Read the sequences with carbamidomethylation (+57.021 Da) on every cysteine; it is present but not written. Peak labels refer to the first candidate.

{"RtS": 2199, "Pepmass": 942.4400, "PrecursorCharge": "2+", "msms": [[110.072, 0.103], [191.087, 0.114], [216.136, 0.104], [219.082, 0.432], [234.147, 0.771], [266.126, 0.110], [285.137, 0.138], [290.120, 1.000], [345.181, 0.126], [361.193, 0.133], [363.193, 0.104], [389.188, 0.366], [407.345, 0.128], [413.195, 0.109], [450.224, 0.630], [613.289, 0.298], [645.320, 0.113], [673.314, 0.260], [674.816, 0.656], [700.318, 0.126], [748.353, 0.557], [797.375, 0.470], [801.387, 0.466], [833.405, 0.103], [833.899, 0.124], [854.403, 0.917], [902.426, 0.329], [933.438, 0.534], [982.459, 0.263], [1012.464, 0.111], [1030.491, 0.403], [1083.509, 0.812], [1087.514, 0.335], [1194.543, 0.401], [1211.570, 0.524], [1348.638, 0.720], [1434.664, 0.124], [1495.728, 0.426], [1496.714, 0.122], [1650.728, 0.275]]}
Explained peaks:
ion	m/z
b3	290.120
y8	854.403
y10	1083.509
y2	234.147
y12	1348.638
y12++	674.816
y4	450.224
y13++	748.353
prec-H2O++	933.438
y11	1211.570
y7	797.375
b7	801.387
b2	219.082
b9	1030.491
y11-NH3	1194.543
b4	389.188
b10	1087.514
b8	902.426
y5	613.289
b15	1650.728
y9	982.459
b6	673.314
internal-FH	285.137
a4	361.193
y3-H2O	345.181
y6	700.318
y15++ isotope	833.899
b13	1434.664
a2	191.087
a6	645.320
b9-H2O	1012.464
internal-HQ	266.126
internal-FHQ	413.195
y2-H2O	216.136
y3	363.193
y15++	833.405
immonium H	110.072
Likeliest peptide: SMAVFHQTQGPSYSESK
Chance of being right: 99%
Other candidates: none close
Modified residues: none; Backbone bonds with an ion: 14 of 16; Source protein: Poliovirus receptor (PVR, P15151); Protein positions: 74-90; Protein's organism: Homo sapiens; Order taken from the database: S1-M2, S16-K17

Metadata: Species of origin: Homo sapiens. Fragmentation = HCD.